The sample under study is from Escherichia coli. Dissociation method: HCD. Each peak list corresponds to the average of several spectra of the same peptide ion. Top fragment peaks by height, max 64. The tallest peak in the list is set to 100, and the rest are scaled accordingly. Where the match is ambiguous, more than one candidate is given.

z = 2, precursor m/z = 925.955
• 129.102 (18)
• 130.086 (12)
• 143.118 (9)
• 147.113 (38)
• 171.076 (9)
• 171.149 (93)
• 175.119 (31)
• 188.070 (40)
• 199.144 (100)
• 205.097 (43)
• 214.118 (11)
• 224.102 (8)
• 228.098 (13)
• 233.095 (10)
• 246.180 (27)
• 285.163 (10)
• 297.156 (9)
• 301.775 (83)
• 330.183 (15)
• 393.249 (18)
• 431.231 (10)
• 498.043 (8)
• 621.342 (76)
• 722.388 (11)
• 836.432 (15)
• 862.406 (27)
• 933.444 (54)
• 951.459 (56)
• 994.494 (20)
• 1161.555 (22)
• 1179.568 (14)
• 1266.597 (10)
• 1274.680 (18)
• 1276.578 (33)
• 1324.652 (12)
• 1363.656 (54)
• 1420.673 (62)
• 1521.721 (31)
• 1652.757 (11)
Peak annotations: 147.113 -> y1 +K, 246.180 -> y2 +V, 393.249 -> y3 +F, 621.342 -> y5 +PM, 722.388 -> y6 +T, 836.432 -> y7 +N, 951.459 -> y8 +D, 1179.568 -> y9 +K(succ), 1266.597 -> y10 +S, 1363.656 -> y11 +P, 1420.673 -> y12 +G, 1521.721 -> y13 +T, 1652.757 -> y14 +M, 199.144 -> b2 +VV, 330.183 -> b3 +M, 431.231 -> b4 +T, 129.102 -> y1-H2O, 130.086 -> y1-NH3, 933.444 -> y8-H2O, 1161.555 -> y9-H2O, 171.149 -> a2, 205.097 -> internal MT-CO, 233.095 -> internal MT
Proposed peptide: VVMTGPSK(succ)DNTPMFVK
Match confidence: 0.99
Other candidates: -
Bond coverage: 13 of 15
From protein: Glyceraldehyde-3-phosphate dehydrogenase A (gapA, P0A9B2)
Position in protein: 117-132